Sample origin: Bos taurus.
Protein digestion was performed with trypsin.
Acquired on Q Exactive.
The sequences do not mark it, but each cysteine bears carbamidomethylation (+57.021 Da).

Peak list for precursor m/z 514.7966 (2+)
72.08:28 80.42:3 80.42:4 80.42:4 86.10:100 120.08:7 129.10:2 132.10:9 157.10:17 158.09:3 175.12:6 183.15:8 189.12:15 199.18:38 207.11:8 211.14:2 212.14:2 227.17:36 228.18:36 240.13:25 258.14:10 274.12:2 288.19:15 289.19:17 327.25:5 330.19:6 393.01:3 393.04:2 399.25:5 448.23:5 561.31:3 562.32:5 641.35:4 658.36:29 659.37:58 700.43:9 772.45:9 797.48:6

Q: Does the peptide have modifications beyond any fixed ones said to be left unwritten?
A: Negative.

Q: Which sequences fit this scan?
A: GSILPISWR
ID confidence: 98%
Runners-up: none

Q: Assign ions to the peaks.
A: 86.10 [imm. L/I], 658.36 [y5], 240.13 [b3-H2O], 258.14 [b3], 175.12 [y1], 448.23 [y3], 561.31 [y4], 158.09 [y1-NH3]

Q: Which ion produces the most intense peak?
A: You are looking at imm. L/I at m/z 86.10, which corresponds to the immonium ion of leucine or isoleucine.

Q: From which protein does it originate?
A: SLAM family member 7 (SLAMF7, F1MIE5), residues 179 to 187.

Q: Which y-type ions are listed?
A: y1, y3, y4 and y5.